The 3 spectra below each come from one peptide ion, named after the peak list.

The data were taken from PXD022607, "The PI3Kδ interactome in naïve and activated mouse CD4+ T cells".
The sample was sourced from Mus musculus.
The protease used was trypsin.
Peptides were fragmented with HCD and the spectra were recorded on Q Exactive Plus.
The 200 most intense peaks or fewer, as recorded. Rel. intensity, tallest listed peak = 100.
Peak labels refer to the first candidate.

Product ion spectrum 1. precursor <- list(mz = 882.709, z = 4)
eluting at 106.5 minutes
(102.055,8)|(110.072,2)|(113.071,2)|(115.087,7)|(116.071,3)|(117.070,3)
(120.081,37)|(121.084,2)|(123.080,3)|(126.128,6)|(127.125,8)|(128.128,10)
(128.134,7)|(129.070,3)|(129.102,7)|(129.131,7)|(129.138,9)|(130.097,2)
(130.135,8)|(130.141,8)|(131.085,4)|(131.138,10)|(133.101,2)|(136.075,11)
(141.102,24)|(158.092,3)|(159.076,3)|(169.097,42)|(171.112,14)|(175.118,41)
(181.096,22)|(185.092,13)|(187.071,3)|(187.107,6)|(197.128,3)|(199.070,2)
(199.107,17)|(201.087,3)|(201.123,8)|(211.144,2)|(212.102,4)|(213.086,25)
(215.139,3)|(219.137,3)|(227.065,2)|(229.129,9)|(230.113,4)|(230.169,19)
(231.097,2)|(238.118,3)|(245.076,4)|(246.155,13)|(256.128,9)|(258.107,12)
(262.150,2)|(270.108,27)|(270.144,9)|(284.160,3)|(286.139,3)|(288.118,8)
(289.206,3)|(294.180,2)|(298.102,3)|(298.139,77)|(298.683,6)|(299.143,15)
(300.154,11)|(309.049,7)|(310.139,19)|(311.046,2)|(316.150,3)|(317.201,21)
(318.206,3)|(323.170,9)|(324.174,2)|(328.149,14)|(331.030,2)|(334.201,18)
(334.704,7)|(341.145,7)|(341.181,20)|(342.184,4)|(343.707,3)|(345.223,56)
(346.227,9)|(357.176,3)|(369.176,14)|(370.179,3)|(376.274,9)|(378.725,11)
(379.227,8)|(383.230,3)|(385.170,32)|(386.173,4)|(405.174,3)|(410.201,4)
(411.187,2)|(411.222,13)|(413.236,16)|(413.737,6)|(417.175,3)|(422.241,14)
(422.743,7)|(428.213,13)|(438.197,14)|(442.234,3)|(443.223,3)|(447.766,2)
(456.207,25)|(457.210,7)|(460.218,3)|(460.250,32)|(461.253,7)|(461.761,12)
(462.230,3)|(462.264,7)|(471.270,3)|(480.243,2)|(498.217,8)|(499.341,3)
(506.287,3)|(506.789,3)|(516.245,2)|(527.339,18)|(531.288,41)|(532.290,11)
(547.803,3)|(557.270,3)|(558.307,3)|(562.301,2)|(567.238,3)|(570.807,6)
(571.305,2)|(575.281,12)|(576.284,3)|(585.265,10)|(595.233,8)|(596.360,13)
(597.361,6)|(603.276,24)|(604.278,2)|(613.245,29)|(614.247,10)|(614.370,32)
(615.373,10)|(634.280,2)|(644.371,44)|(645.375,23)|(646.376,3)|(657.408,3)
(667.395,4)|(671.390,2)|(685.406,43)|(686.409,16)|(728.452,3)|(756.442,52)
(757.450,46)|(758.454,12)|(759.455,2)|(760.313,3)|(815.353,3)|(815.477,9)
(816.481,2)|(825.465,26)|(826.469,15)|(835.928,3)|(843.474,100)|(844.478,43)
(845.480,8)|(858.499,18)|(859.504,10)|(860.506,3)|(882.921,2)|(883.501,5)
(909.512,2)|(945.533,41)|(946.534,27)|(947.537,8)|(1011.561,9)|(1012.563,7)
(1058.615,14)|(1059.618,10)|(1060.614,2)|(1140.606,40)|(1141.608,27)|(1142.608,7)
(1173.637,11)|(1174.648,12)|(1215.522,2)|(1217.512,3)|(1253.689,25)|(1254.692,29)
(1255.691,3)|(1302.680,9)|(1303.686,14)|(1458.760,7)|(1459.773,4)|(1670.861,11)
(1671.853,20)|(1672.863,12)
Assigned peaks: 175.12 y1 +R; 246.16 y2 +A; 345.22 y3 +V; 460.25 y4 +D; 531.29 y5 +A; 644.37 y6 +L; 858.50 y8 +TL; 945.53 y9 +S; 1058.62 y10 +I; 1173.64 y11 +D; 1302.68 y12 +E; 1670.86 y16; 835.93 y16++; 317.20 b1 +[TMT6plex]-S; 527.34 b3 +PL; 614.37 b4 +S; 685.41 b5 +A; 756.44 b6 +A; 843.47 b7 +S; 1011.56 b9 +PA; 1140.61 b10 +E; 1253.69 b11 +L; 158.09 y1-NH3; 229.13 y2-NH3; 442.23 y4-H2O; 443.22 y4-NH3; 596.36 b4-H2O; 667.40 b5-H2O; 825.47 b7-H2O; 289.21 a1; 499.34 a3; 657.41 a5; 728.45 a6; 815.48 a7; 141.10 int PA-CO; 159.08 int SA; 169.10 int PA; 171.11 int VA; 181.10 int PT-H2O; 185.09 int SP; 187.07 int EG; 197.13 int TL-H2O; 199.11 int PT; 201.09 int AE; 201.12 int LS; 211.14 int PL; 212.10 int SAA-H2O; 213.09 int PD; 215.14 int TL; 227.07 int ED-H2O; 230.11 int SAA; 231.10 int TE; 238.12 int ASP-H2O; 245.08 int ED; 256.13 int ASP; 258.11 int EGA; 270.11 int PDG; 286.14 int GVE; 288.12 int TEG; 298.14 int PAE; 300.15 int LAD; 310.14 int PTE-H2O; 316.15 int DIS; 328.15 int PTE; 357.18 int ADVA; 369.18 int PDGV; 385.17 int SPAE; 405.17 int EGAF; 411.22 int PAEL; 413.24 int LLAD; 417.18 int FPDG; 456.21 int PTEGA; 498.22 int PDGVE; 603.28 int PTEGAF; 613.25 int PDGVED; 102.06 immonium E; 120.08 immonium F; 230.17 tag ion; 126.13 reporter ion; 127.13 reporter ion; 128.13 reporter ion; 128.13 reporter ion; 129.13 reporter ion; 129.14 reporter ion; 130.14 reporter ion; 130.14 reporter ion; 131.14 reporter ion; 121.08 immonium F M+1; 299.14 int PAE M+1; 318.21 b1 M+1; 346.23 y3 M+1; 370.18 int PDGV M+1; 386.17 int SPAE M+1; 457.21 int PTEGA M+1; 461.25 y4 M+1; 532.29 y5 M+1; 597.36 b4-H2O M+1; 604.28 int PTEGAF M+1; 614.25 int PDGVED M+1; 615.37 b4 M+1; 645.38 y6 M+1; 646.38 y6 M+2; 686.41 b5 M+1; 757.45 b6 M+1; 758.45 b6 M+2; 759.46 b6 M+3; 816.48 a7 M+1; 826.47 b7-H2O M+1; 844.48 b7 M+1; 845.48 b7 M+2; 859.50 y8 M+1; 860.51 y8 M+2; 946.53 y9 M+1; 947.54 y9 M+2; 1012.56 b9 M+1; 1059.62 y10 M+1; 1060.61 y10 M+2; 1141.61 b10 M+1; 1142.61 b10 M+2; 1174.65 y11 M+1; 1254.69 b11 M+1; 1255.69 b11 M+2; 1303.69 y12 M+1; 1671.85 y16 M+1; 1672.86 y16 M+2
Assignment: [TMT6plex]-SPLSAASPAELPTEGAFPDGVEDISTLLADVAR with an M+2 precursor
Probability: 99%
Alternative assignments: nothing close
Mods: a TMT 6/10/11-plex tag on the N-terminus
Molecular formula: C152[13C]4H250N37[15N]O54
Matched intensity: 83%
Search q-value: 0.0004
Protein's organism: Mus musculus

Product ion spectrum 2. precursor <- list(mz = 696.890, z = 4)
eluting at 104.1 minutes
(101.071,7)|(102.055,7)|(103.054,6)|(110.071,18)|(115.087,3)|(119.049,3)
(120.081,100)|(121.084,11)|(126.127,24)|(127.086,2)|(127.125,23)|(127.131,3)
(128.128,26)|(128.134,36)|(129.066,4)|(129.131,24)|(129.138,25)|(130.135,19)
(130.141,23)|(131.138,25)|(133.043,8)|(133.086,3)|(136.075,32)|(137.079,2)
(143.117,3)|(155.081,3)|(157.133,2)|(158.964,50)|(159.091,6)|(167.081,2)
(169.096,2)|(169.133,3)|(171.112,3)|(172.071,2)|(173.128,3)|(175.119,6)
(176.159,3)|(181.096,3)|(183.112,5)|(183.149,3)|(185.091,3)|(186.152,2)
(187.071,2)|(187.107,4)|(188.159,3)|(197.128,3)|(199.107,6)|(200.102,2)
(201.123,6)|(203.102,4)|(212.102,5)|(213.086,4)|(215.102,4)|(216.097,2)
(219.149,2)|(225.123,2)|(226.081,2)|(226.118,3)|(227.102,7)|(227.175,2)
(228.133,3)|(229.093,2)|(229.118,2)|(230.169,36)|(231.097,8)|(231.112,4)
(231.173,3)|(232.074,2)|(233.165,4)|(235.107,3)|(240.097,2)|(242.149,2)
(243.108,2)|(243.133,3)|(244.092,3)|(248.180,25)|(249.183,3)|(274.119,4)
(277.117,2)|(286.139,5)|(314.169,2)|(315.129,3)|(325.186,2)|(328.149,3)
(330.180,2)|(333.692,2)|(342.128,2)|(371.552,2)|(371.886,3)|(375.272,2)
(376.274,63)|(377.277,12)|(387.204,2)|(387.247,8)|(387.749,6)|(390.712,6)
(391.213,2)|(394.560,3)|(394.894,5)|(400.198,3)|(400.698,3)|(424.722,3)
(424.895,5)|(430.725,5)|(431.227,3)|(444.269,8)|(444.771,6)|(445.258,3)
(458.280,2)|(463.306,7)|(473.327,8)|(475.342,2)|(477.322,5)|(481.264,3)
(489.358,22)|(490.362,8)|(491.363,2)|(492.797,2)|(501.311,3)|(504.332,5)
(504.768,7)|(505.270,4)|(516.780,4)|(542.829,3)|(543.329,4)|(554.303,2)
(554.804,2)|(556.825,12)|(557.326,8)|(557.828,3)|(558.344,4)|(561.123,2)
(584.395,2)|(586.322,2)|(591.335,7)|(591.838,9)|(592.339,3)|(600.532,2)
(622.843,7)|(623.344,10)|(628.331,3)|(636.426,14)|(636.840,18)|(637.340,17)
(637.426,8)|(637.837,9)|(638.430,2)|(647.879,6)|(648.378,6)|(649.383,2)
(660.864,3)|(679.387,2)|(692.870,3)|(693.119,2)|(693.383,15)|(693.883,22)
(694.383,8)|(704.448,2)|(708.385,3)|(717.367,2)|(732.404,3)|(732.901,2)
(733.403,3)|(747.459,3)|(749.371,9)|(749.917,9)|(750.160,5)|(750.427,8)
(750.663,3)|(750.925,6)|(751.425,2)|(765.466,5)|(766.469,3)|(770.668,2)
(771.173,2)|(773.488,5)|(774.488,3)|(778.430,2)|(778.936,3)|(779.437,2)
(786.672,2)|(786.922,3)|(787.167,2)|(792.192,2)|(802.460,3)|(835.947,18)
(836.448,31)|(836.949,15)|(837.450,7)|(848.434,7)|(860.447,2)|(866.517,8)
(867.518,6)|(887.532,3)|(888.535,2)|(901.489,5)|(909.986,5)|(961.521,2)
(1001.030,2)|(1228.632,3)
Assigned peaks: 376.27 y1 +K[TMT6plex]; 489.36 y2 +L; 636.43 y3 +F; 765.47 y4 +E; 866.52 y5 +T; 773.49 b3 +[TMT6plex]-K[TMT6plex]AD; 387.25 b3++; 887.53 b4 +N; 444.27 b4++; 492.80 b5++ +P; 556.83 b6++ +Q; 636.84 b7++ +C[Carbamidomethyl]; 693.38 b8++ +L; 749.92 b9++ +L; 778.43 b10++ +G; 835.95 b11++ +D; 747.46 y4-H2O; 628.33 b7-NH3++; 1001.03 b14-NH3++; 286.14 int LGD; 387.20 int C[Carbamidomethyl]LL; 101.07 immonium Q; 102.06 immonium E; 120.08 immonium F; 133.04 immonium C(cam); 230.17 tag ion; 126.13 reporter ion; 127.13 reporter ion; 127.13 reporter ion; 128.13 reporter ion; 128.13 reporter ion; 129.13 reporter ion; 129.14 reporter ion; 130.14 reporter ion; 130.14 reporter ion; 131.14 reporter ion; 121.08 immonium F M+1; 231.17 tag ion M+1; 377.28 y1 M+1; 387.75 b3++ M+1; 444.77 b4++ M+1; 490.36 y2 M+1; 491.36 y2 M+2; 557.33 b6++ M+1; 557.83 b6++ M+2; 637.34 b7++ M+1; 637.43 y3 M+1; 637.84 b7++ M+2; 638.43 y3 M+2; 693.88 b8++ M+1; 694.38 b8++ M+2; 766.47 y4 M+1; 774.49 b3 M+1; 778.94 b10++ M+1; 779.44 b10++ M+2; 836.45 b11++ M+1; 836.95 b11++ M+2; 837.45 b11++ M+3; 867.52 y5 M+1; 888.54 b4 M+1
Assignment: [TMT6plex]-K[TMT6plex]ADNPQC[Carbamidomethyl]LLGDFVTEFLK[TMT6plex] with an M+2 precursor
Probability: 99%
Alternative assignments: nothing close
Mods: a TMT 6/10/11-plex tag on the N-terminus, a TMT 6/10/11-plex tag on K1, carbamidomethylation on C7 and a TMT 6/10/11-plex tag on K18
Molecular formula: C118[13C]12H207N26[15N]3O35S
Matched intensity: 57%
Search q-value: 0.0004
Protein's organism: Mus musculus

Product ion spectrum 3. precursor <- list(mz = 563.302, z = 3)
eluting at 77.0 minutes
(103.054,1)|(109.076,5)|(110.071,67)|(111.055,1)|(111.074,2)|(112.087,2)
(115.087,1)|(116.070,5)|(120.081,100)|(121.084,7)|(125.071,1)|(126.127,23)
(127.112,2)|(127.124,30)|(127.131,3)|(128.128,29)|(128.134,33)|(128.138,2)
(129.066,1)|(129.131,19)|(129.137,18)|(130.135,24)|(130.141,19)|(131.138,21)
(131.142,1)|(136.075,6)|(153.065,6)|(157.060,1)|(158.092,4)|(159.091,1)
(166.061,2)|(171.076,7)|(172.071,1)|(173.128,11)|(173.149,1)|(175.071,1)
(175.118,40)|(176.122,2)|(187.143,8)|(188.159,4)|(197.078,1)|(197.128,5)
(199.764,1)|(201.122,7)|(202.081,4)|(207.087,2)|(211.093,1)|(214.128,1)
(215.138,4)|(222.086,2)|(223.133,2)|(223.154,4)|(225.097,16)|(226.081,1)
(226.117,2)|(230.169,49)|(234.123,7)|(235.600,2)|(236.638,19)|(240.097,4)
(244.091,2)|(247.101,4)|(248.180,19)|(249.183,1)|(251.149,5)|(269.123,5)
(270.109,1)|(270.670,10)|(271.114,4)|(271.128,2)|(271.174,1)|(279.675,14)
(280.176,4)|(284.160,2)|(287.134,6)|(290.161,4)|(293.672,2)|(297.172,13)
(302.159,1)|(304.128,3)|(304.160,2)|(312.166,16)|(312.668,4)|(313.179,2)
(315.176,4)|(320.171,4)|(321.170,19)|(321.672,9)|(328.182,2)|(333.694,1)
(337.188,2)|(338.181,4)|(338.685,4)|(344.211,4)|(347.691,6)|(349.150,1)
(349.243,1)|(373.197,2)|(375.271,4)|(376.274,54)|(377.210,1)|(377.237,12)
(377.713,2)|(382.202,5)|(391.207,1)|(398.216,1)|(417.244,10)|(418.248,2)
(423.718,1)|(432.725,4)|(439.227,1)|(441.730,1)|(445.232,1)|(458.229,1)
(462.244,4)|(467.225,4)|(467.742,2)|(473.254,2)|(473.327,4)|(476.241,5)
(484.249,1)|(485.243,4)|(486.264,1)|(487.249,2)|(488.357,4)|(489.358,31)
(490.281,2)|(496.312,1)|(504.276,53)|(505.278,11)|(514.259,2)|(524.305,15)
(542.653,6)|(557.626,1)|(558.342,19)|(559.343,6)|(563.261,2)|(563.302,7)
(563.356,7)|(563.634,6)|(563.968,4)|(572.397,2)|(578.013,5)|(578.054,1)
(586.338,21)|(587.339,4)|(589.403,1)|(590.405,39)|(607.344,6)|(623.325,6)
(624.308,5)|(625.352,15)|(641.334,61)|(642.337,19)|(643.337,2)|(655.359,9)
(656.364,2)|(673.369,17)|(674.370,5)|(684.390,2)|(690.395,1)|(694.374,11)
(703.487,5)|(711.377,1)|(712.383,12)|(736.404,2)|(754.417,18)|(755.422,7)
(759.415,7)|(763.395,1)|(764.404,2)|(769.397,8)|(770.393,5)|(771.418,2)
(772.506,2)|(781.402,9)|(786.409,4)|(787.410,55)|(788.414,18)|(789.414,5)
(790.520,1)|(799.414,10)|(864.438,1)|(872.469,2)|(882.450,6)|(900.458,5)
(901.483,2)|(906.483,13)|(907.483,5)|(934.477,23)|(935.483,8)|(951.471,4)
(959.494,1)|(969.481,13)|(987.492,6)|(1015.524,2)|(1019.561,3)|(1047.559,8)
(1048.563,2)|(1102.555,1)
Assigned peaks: 376.27 y1 +K[TMT6plex]; 641.33 y4 +GE[Cation:Na]G; 321.17 y4++; 754.42 y5 +I; 377.71 y5++; 901.48 y6 +F; 1015.52 y7 +N; 473.25 b2 +[TMT6plex]-QD; 673.37 b4 +SL; 787.41 b5 +N; 934.48 b6 +F; 1047.56 b7 +I; 623.33 y4-H2O; 624.31 y4-NH3; 312.17 y4-H2O++; 736.40 y5-H2O; 655.36 b4-H2O; 769.40 b5-H2O; 759.42 a5; 906.48 a6; 1019.56 a7; 557.63 p-NH3+++; 563.30 p+++; 120.08 immonium F; 230.17 tag ion; 126.13 reporter ion; 127.12 reporter ion; 127.13 reporter ion; 128.13 reporter ion; 128.13 reporter ion; 128.14 reporter ion; 129.13 reporter ion; 129.14 reporter ion; 130.14 reporter ion; 130.14 reporter ion; 131.14 reporter ion; 131.14 reporter ion; 121.08 immonium F M+1; 312.67 y4-H2O++ M+1; 321.67 y4++ M+1; 563.63 p+++ M+1; 563.97 p+++ M+2; 642.34 y4 M+1; 643.34 y4 M+2; 656.36 b4-H2O M+1; 674.37 b4 M+1; 755.42 y5 M+1; 788.41 b5 M+1; 789.41 b5 M+2; 907.48 a6 M+1; 935.48 b6 M+1; 1048.56 b7 M+1
Assignment: [TMT6plex]-QDSLNFIGEGK[TMT6plex] with a sodium ion in place of a proton (+21.982 Da) (unlocalised)
Probability: 85%
Alternative assignments: nothing close
Protein's organism: Mus musculus